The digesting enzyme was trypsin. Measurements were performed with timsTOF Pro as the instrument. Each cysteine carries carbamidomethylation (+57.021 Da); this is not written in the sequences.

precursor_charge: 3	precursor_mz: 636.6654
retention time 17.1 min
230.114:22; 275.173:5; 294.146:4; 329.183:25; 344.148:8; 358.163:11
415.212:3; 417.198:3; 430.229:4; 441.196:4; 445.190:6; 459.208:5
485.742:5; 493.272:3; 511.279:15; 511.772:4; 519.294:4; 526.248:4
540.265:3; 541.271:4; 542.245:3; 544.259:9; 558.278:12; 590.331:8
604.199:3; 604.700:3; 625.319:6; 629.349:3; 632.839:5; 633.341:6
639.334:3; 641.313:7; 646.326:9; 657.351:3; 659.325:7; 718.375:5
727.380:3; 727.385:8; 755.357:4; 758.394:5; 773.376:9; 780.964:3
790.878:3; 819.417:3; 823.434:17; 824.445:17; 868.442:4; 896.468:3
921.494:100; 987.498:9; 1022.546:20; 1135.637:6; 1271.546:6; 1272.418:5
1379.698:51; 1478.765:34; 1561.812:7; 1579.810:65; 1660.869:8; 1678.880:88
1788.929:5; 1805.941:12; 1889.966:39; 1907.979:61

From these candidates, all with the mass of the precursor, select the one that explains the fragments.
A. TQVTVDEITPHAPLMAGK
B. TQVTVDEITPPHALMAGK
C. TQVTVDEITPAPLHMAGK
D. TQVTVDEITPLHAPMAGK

The peptide is TQVTVDEITPPHALMAGK (B). Looking at matched b and y ions, we get 17 for A, 19 for B, 16 for C and 16 for D.

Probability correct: 99%
Labelled peaks:
b2 230.114
y3 275.173
b3 329.183
int. DEI 358.163
b4 430.229
int. TVDE 445.190
int. DEIT 459.208
y10(2+) 511.772
y5 519.294
y6 590.331
y12(2+) 632.839
y12(2+) isotope 633.341
y7 727.385
b7-H2O 755.357
b7 773.376
y8 824.445
b8-H2O 868.442
y9 921.494
b9 987.498
y10 1022.546
y11 1135.637
y13 1379.698
y14 1478.765
y15-H2O 1561.812
y15 1579.810
y16-H2O 1660.869
y16 1678.880
y17-H2O 1788.929
precursor 1907.979